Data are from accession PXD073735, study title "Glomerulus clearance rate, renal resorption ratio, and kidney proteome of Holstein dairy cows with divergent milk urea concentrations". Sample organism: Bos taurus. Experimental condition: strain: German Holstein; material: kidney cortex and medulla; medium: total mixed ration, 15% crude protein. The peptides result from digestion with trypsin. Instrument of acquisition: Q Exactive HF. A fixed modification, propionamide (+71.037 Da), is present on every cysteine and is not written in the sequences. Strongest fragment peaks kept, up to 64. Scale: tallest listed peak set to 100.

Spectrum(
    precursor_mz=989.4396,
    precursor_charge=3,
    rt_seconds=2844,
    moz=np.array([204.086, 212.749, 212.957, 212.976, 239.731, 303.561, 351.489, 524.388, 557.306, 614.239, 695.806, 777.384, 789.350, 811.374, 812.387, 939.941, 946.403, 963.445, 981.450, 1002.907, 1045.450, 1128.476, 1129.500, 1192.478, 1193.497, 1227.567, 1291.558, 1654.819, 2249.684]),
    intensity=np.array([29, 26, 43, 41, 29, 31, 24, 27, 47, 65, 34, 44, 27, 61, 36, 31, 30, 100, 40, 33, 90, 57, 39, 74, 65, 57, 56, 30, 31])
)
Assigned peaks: 811.374 -> y7; 1045.450 -> y9 +SM[Oxidation]; 1192.478 -> y10 +M[Oxidation]; 1291.558 -> y11 +V; 557.306 -> b6; 777.384 -> b8 +GY; 963.445 -> b10 +GE; 695.806 -> b14 2+; 981.450 -> y9-CH4SO; 1128.476 -> y10-CH4SO; 946.403 -> b10-NH3; 1129.500 -> b12-H2O; 614.239 -> internal PSDQAD
Ranking:
1) SKGGNIGYGEPSDQADVVM[Oxidation]SM[Oxidation]STDDFVK (confidence 90%)
Mods: oxidation on M19 and oxidation on M21; Elemental formula: C123H192N32O49S2; Share of listed intensity explained: 57%; Cleavages seen: 8 of 27; Protein match: Hydroxysteroid dehydrogenase-like protein 2 (HSDL2, A4FUZ6); Measured neutral mass: 2965.297 Da; Order not fixed by the main ion series: S1-I6, G7-Y8, G9-E10, P11-Q14, A15-V17, S20-M21, S22-K28